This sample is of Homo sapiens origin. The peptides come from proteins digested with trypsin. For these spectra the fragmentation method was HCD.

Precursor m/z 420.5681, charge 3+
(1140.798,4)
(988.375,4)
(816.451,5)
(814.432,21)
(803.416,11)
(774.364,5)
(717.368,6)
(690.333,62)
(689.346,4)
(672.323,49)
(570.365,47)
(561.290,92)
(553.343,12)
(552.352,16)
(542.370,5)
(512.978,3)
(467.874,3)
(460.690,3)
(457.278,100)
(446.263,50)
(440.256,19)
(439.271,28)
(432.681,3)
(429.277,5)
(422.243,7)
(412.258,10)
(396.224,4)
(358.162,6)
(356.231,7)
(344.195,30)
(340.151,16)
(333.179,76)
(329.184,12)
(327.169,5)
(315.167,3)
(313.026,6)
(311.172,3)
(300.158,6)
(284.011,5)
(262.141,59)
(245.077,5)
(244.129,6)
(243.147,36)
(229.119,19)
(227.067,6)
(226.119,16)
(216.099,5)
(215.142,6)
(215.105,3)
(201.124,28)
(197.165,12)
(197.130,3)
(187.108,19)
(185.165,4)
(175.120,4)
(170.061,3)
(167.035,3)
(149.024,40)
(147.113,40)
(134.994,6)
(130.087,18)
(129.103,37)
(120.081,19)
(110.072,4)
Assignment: KNTLLQ[Deamidated]DLADK, 99%
Modifications: deamidation on Q6
Molecular formula: C54H94N14O20
Error: +4.4 ppm
Explained intensity: 80%
Cleavages seen: 9 of 10
Source protein: E3 ubiquitin-protein ligase RNF135 (RNF135, Q8IUD6)
Protein positions: 74-84
Organism: Homo sapiens
Fragment annotation:
457.278	b4
561.290	y5
333.179	y3
690.333	y6
262.141	y2
446.263	y4
672.323	y6-18
570.365	b5
147.113	y1
129.103	y1-18
243.147	b2
344.195	b3
201.124	internal DL-28
439.271	b4-18
814.432	b7
440.256	b4-17
229.119	internal DL
130.087	y1-17
226.119	b2-17
552.352	b5-18
329.184	internal NTL
803.416	y7
300.158	internal DLA
244.129	y2-18
358.162	internal LQ[Deamidated]D
215.142	internal TL
216.099	internal NT
245.077	internal Q[Deamidated]D
327.169	b3-17
542.370	a5
315.167	y3-18
311.172	internal NTL-18
197.130	internal TL-18